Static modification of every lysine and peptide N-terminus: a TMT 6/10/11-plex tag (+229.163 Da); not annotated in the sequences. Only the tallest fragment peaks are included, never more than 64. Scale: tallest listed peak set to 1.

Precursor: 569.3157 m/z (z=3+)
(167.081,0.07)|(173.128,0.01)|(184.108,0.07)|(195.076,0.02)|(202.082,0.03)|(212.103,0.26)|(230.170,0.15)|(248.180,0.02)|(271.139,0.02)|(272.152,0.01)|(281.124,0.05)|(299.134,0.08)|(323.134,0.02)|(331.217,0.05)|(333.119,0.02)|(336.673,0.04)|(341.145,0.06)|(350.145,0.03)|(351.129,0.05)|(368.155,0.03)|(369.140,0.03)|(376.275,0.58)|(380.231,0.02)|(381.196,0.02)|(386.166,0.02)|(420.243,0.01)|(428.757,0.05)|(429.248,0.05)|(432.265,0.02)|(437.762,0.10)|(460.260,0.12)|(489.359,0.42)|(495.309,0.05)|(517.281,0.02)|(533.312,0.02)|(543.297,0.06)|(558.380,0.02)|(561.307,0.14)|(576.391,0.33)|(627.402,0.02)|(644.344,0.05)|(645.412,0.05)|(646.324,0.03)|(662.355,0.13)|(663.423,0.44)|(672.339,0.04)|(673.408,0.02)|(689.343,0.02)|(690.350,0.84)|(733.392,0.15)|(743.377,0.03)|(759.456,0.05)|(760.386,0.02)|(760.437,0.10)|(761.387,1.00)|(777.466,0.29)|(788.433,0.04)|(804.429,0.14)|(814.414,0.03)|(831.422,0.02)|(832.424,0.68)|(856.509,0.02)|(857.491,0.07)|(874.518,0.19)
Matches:
1) TETEAAPNSSLK (high)
Mods: only the fixed ones
Theoretical neutral mass: 1704.9300 Da
Cleavages seen: 11 of 11
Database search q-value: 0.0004
Taxon: Drosophila melanogaster
Measured neutral mass: 1704.925 Da
Ion assignments: {"b5": 761.387, "b4": 690.350, "b6": 832.424, "y1": 376.275, "y4": 663.423, "y2": 489.359, "y3": 576.391, "y5": 777.466, "internal PN": 212.103, "y6": 874.518, "intact tag": 230.170, "a5": 733.392, "a6": 804.429, "b3": 561.307, "a4": 662.355, "b2": 460.260, "y6^2": 437.762, "y5-NH3": 760.437, "internal PNS": 299.134, "internal PN-CO": 184.108, "y6-NH3": 857.491, "b3-H2O": 543.297, "y6-NH3^2": 429.248, "y6-H2O^2": 428.757, "internal PNS-H2O": 281.124, "y4-H2O": 645.412, "b1": 331.217, "y5-H2O": 759.456, "b4-H2O": 672.339, "b6-H2O": 814.414, "b5-H2O": 743.377, "internal NS": 202.082, "a3": 533.312, "y6-H2O": 856.509, "y3-H2O": 558.380, "a2": 432.265, "y5-H2O^2": 380.231, "internal PNSS": 386.166}

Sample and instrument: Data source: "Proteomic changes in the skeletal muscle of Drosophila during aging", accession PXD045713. Source organism: Drosophila melanogaster. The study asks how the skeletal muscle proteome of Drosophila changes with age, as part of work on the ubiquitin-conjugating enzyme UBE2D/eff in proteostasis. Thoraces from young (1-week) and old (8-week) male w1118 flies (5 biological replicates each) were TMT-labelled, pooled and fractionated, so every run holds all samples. Conditions of this sample: run type: fraction series; strain: w1118; material: thorax (skeletal muscle), male; mixed conditions: age 1 week and 8 weeks; fraction: 5. For digestion, trypsin was used. Fragmentation: HCD; instrument: Orbitrap Fusion.